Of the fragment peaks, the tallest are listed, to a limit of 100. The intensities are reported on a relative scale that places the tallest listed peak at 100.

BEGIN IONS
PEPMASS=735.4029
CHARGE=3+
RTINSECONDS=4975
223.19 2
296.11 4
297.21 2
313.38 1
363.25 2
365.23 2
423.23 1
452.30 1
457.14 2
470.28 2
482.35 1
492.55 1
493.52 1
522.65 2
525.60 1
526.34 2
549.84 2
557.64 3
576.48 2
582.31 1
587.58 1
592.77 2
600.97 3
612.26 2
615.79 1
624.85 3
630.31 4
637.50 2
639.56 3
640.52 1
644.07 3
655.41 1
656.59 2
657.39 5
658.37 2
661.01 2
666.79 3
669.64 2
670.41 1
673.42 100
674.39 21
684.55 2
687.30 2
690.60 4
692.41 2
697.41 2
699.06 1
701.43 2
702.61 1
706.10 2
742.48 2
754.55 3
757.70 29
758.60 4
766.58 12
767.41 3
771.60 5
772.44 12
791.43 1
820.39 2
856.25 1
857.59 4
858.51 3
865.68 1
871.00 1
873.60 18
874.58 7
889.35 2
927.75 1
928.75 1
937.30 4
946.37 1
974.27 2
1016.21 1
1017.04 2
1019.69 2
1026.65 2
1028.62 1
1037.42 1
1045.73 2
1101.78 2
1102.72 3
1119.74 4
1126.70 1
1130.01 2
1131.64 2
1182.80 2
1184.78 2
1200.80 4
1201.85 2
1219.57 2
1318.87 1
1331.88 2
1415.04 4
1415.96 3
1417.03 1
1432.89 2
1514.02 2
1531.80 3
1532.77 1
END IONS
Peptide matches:
* ISLPFVNSSVSSLTVPSSNIR - confident
Molecular formula: C97H162N26O32
Backbone bonds with an ion: 6 of 20
Peak identities:
673.42,y6
772.44,y7
873.60,y8
630.31,y12^2+
657.39,b6
771.60,b7
1531.80,b15
766.58,b15^2+
600.97,b12-H2O^2+
757.70,b15-H2O^2+
658.37,b6 iso1
674.39,y6 iso1
874.58,y8 iso1
1532.77,b15 iso1

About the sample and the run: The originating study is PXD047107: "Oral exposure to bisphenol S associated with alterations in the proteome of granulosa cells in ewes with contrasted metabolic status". Sample origin: Ovis aries. The sample: strain: Ile-de-France; material: granulosa cells from preovulatory follicles; fraction: gel band 4. Proteins were digested with trypsin. For these measurements the instrument was LTQ Orbitrap Velos. Expect fragment mass errors of up to 0.5 m/z.